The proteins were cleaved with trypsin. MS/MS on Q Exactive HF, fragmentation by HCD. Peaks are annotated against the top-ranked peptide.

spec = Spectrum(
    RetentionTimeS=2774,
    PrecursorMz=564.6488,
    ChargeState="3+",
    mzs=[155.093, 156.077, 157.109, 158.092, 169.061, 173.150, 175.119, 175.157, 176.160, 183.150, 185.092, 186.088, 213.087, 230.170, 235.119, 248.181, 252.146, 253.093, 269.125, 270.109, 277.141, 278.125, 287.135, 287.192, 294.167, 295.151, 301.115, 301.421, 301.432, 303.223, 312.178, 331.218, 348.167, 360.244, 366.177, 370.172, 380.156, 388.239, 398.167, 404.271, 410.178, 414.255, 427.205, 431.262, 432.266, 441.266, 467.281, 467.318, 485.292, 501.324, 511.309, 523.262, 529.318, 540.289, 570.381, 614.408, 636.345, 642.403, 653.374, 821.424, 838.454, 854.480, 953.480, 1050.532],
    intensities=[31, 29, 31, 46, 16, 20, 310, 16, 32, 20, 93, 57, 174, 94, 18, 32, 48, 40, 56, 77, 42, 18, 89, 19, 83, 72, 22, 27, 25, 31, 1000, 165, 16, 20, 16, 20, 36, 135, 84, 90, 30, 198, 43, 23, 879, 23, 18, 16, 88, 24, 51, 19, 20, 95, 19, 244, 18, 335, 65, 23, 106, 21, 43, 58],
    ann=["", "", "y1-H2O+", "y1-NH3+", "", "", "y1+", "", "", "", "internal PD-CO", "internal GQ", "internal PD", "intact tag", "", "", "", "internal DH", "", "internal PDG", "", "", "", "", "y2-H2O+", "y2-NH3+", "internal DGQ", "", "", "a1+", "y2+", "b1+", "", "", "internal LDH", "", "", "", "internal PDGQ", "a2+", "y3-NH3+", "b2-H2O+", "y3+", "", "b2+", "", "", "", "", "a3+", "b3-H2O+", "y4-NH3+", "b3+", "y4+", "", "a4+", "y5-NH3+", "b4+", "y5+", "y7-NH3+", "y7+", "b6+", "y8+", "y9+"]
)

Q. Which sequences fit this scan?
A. (tmt)-TTPLPDGQILDHR 0.99

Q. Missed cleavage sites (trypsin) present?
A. None.

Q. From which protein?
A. Inositol-trisphosphate 3-kinase A (Itpka, Q8R071), residues 418 to 430.

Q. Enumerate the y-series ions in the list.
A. y1, y2, y3, y4, y5, y7, y8 and y9.

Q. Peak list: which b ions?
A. b1, b2, b3, b4 and b6.